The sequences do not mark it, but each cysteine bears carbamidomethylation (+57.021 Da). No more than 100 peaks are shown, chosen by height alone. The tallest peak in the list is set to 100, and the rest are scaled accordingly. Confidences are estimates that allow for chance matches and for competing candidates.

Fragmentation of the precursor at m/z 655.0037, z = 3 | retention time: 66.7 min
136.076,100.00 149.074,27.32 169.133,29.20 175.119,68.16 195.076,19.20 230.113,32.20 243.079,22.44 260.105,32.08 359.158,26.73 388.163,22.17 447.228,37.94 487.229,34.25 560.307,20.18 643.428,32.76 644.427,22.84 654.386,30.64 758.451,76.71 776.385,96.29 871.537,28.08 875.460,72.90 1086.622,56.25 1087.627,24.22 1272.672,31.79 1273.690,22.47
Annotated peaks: 175.12 y1+; 447.23 y4+; 560.31 y5+; 776.39 y7+; 875.46 y8+; 388.16 b3+; 487.23 b4+; 136.08 Imm-Y
Peptide call: SYHVIVEYPVDTISGQR
Match probability: 90%
Mods: none | Calculated monoisotopic mass: 1961.9847 Da | Share of listed intensity explained: 47% | Cleavages seen: 7 of 16 | Species: Streptococcus mutans | Observed mass: 1961.989 Da
Probably co-isolated: MQTQEAWSQIDVQLKR (3+, m/z 654.33): 260.11 b2+; 643.43 y5+; 758.45 y6+; 871.54 y7+; 1086.62 y9+

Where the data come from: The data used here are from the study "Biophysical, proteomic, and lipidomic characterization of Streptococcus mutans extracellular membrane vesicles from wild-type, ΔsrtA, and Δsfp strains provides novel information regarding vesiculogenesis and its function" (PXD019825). Sample origin: Streptococcus mutans serotype C. Recorded for this sample: material: cytoplasmic membrane; medium: Terleckyj defined medium; genotype: sfp deletion. Proteins were digested with trypsin. Instrument used: Q Exactive HF.